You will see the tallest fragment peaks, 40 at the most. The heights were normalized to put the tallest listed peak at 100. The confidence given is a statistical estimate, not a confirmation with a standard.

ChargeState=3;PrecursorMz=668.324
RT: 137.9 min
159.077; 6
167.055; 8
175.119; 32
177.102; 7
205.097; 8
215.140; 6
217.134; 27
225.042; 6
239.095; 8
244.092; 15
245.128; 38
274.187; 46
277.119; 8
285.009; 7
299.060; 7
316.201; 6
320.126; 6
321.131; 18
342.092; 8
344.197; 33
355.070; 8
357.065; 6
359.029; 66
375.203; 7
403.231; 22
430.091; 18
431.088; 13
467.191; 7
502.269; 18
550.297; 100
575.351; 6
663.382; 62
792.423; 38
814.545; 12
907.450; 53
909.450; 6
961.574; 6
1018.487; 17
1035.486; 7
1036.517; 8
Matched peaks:
175.119 → y1 +R
274.187 → y2 +V
403.231 → y3 +E
550.297 → y4 +F
663.382 → y5 +L
792.423 → y6 +E
907.450 → y7 +D
159.077 → b2 +AS
502.269 → b5 +PFV
1018.487 → y8-NH3
177.102 → int. FG-CO
205.097 → int. FG
217.134 → int. PF-CO
244.092 → int. DQ
245.128 → int. PF
277.119 → int. FE
320.126 → int. GFD
344.197 → int. PFV
467.191 → int. FGFD
Likeliest peptide: ASPFVFGFDQDELFEVR, probability 99%
Theoretical neutral mass: 2001.9472 Da
Matched intensity: 69%
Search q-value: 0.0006
Source protein: Uncharacterized protein (B9G79_14230, A0A1Z3NB03)
Taxon: Bdellovibrio bacteriovorus
Neutral mass: 2001.950 Da
Residues the ladder does not order: A1-S2, P3-V5, F6-Q10

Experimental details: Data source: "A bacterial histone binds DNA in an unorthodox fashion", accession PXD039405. Sample conditions: organism: Bdellovibrio bacteriovorus; material: cells; extract: whole cell extract; method: Q Exactive, HCD, 120 min gradient. Peptides were generated by digestion with trypsin. Ion dissociation was performed by HCD.